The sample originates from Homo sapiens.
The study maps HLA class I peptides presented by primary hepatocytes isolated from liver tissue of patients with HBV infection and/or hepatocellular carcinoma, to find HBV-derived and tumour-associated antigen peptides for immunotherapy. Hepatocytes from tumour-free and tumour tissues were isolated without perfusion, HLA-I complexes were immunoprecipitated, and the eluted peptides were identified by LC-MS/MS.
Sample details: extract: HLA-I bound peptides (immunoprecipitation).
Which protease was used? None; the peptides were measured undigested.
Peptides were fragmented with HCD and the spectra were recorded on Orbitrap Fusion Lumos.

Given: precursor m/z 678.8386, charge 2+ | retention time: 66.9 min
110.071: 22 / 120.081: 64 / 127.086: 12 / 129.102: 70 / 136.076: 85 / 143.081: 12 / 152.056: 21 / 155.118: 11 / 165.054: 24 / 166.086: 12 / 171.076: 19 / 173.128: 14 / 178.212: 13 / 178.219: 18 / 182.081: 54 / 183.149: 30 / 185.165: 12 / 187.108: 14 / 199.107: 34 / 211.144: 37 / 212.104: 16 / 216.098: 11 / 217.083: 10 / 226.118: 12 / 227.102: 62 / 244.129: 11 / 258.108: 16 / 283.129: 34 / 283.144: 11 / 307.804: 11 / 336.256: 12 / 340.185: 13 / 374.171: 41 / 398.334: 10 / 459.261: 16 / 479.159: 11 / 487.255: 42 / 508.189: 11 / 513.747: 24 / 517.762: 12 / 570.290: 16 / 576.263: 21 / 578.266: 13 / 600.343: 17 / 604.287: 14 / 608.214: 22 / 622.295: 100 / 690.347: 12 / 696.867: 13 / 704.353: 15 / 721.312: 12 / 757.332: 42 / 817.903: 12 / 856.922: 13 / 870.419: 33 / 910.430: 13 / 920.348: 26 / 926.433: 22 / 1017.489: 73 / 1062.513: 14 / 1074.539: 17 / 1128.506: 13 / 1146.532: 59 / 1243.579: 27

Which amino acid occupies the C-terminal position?
Tyrosine, symbol Y.

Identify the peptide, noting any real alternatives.
#1 LPEFIKDGSSTY | 0.99

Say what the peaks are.
* 182.081 = y(1)
* 283.129 = y(2)
* 757.332 = y(7)
* 870.419 = y(8)
* 1017.489 = y(9)
* 1146.532 = y(10)
* 1243.579 = y(11)
* 622.295 = y(11)++
* 211.144 = b(2)
* 340.185 = b(3)
* 487.255 = b(4)
* 600.343 = b(5)
* 1074.539 = b(10)
* 183.149 = a(2)
* 459.261 = a(4)
* 199.107 = internal-PE-CO
* 227.102 = internal-PE
* 244.129 = internal-KD
* 374.171 = internal-PEF
* 120.081 = immonium F
* 136.076 = immonium Y

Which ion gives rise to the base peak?
m/z 622.295 is assigned as y(11)++, that is, the last 11 residues (PEFIKDGSSTY), charge 2+.

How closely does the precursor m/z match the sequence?
Calculated m/z: 678.8377; error: +1.3 ppm.

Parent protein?
Protein THEMIS2 (THEMIS2, Q5TEJ8), residues 594 to 605.